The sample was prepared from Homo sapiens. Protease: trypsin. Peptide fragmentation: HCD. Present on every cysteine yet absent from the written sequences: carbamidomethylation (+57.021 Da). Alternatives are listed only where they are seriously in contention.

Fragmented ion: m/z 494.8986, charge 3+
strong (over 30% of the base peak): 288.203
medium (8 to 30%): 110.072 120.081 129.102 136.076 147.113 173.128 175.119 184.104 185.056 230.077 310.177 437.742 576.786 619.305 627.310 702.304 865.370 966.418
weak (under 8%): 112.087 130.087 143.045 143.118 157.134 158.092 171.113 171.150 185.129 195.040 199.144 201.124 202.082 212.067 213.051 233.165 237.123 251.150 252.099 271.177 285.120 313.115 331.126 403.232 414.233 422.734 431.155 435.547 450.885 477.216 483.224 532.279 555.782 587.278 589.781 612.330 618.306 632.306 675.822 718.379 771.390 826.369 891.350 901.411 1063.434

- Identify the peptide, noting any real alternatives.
  DNTYN[+0.9840]RVSEDLR
Chance of being right: 99%

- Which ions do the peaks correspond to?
  imm. R-NH3 (112.09); imm. Y (136.08); y1-NH3 (158.09); y1 (175.12); a2 (202.08); b2-H2O (212.07); b2-NH3 (213.05); b2 (230.08); y2-NH3 (271.18); y2 (288.20); b3-H2O (313.12); b3 (331.13); y3 (403.23); y7++ (437.74); y4 (532.28); y9++ (576.79); y10-H2O++ (618.31); y5 (619.31); y10++ (627.31); y11-NH3++ (675.82); y6 (718.38); b9-NH3 (1063.43)

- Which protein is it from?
  Fibrinogen alpha chain (FGA, P02671), residues 124 to 135.

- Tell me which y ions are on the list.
  y1, y2, y3, y4, y5, y6, y7, y9 and y10.

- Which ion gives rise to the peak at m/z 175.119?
  The signal at m/z 175.119 is annotated y1: the last residue (R), charge 1+.

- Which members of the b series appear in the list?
  b2 and b3.